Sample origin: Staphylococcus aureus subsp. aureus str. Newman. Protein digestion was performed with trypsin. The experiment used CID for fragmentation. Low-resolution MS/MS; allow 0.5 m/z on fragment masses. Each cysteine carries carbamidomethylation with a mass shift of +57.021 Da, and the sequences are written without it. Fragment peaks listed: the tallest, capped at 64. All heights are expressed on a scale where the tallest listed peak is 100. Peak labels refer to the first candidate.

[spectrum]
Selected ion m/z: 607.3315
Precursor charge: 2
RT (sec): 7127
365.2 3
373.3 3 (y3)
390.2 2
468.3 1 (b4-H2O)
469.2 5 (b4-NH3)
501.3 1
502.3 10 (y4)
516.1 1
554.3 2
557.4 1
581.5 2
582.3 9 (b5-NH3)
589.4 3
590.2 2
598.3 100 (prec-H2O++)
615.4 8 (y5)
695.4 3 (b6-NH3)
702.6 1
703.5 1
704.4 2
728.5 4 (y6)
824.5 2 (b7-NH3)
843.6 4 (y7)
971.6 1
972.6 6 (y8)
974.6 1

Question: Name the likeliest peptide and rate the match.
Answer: QIEDLLEFAK[Label:13C(6)15N(2)]
Assignment confidence: 0.99
Alternatives: -

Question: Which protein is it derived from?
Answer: Endoribonuclease YbeY (ybeY, A6QHB3), residues 20 to 29.

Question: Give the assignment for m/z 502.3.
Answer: m/z 502.3 is identified as y4, representing the last 4 residues (EFAK), charge 1+.